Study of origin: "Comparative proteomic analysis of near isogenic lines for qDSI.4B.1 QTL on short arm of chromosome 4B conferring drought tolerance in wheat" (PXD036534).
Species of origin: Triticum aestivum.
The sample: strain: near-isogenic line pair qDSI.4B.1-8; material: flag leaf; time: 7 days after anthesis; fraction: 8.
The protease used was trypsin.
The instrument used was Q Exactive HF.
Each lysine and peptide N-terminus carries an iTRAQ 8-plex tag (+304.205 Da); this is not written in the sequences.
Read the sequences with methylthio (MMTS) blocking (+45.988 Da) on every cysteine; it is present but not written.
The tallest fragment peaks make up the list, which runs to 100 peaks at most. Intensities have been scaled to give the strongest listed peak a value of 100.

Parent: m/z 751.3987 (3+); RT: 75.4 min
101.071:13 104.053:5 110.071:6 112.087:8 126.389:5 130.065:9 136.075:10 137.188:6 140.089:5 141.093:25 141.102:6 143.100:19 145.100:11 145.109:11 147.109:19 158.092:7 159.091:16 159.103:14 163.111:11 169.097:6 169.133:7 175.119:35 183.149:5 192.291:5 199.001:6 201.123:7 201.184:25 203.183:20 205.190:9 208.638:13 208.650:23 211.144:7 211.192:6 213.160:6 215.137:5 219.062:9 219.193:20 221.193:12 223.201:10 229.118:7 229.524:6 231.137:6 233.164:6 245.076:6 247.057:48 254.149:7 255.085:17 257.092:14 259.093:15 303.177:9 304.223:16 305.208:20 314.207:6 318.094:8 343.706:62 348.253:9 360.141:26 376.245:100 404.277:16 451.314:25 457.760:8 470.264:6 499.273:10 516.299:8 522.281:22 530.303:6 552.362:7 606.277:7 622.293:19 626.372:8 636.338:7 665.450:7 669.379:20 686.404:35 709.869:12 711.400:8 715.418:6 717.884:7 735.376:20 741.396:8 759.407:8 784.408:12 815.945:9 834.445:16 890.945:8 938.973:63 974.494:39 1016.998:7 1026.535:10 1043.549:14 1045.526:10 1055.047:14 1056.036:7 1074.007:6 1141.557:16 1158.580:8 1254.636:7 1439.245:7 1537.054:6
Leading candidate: APCIVFIDEIDAVGRQR (0.70); else APCLVFIDEIDAVGRQR (0.30)
These differ only by I and L, which have the same mass.
Peak assignments, taking the likeliest candidate:
  376.25 b(1)
  938.97 y(16)²⁺
  343.71 y(6)²⁺
  175.12 y(1)
  686.40 y(6)
  360.14 int. PCI
  522.28 y(9)²⁺
  735.38 b(4)
  669.38 y(6)-NH3
  622.29 b(3)
  834.45 b(5)
  1141.56 y(10)-NH3
  1043.55 y(9)
  101.07 imm(Q)
  709.87 y(12)²⁺
  784.41 y(7)-NH3
  499.27 y(4)-NH3
  1026.54 y(9)-NH3
  348.25 a(1)
  815.95 y(14)²⁺
  303.18 y(2)
  1158.58 y(10)
  457.76 y(8)²⁺
  112.09 imm(R-NH3)
  516.30 y(4)
  759.41 y(13)²⁺
  1254.64 y(11)-NH3
  158.09 y(1)-NH3
  606.28 int. PCIVF
  636.34 y(11)²⁺